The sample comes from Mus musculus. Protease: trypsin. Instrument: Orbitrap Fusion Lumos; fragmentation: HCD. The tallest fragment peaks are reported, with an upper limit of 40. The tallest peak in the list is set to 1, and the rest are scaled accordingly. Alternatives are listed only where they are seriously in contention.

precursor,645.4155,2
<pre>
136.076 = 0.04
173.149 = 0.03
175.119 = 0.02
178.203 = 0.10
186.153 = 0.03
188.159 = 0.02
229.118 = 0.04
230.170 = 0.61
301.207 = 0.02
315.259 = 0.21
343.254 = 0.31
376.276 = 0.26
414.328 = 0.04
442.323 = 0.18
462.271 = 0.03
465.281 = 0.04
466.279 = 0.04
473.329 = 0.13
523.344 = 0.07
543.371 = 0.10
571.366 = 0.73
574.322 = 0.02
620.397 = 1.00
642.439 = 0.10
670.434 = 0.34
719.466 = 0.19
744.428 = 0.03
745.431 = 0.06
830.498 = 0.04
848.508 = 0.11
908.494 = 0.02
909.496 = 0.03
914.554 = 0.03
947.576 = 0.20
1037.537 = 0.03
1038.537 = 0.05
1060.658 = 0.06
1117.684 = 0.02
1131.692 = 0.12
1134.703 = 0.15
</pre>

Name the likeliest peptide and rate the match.
(+229.16)-IVEVPFK(+229.16)
Match probability: 99%

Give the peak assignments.
y1 376.276 | y2 523.344 | y3 620.397 | y4 719.466 | y5 848.508 | y6 947.576 | b1 343.254 | b2 442.323 | b3 571.366 | b4 670.434 | b6 914.554 | y5-H2O 830.498 | a1 315.259 | a2 414.328 | a3 543.371 | a4 642.439 | int(VE) 229.118 | tag ion 230.170

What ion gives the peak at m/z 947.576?
That's y6 at m/z 947.576, in other words the last 6 residues (VEVPFK), charge 1+.